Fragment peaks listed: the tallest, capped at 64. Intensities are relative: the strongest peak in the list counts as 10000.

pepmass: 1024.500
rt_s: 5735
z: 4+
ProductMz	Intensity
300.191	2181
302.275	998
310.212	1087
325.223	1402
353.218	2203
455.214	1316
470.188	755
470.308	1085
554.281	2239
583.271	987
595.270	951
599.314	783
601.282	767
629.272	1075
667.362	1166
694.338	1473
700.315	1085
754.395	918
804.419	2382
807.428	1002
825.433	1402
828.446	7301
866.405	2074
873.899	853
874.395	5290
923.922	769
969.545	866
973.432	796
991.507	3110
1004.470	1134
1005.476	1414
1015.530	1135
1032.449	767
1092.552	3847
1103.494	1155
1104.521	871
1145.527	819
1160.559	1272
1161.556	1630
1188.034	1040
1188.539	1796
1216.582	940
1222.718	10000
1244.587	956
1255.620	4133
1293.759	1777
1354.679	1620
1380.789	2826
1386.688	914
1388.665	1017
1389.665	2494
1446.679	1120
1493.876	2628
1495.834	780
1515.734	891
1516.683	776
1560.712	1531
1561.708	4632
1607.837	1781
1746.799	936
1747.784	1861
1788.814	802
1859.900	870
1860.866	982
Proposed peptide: AEEEGIAC[+71.0371]VEGIAGFAGHVNYDAIPGVVYTYPEVAEVGK, very weak, 35%; alternatively something else, moderate, 65%
Measured neutral mass: 4093.971 Da
Explained peaks: y8 (828.446), y9 (991.507), y10 (1092.552), y11 (1255.620), y12 (1354.679), y15 (1607.837), y15^2 (804.419), b6 (629.272), b7 (700.315), b9 (973.432), b23^2 (1188.034), b24^2 (1244.587), b20-H2O^2 (1004.470), a6 (601.282), internal PGVV (353.218), b23^2 isotope (1188.539)

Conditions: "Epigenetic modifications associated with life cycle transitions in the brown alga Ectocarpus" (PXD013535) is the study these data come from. The sample originates from Ectocarpus siliculosus. Sample details: strain: Ec32; material: histones from isolated nuclei; extract: acid-extracted histones, SDS-PAGE gel band, protease digest. Digestion: trypsin. MS2 spectra: HCD, acquired on Q Exactive HF-X.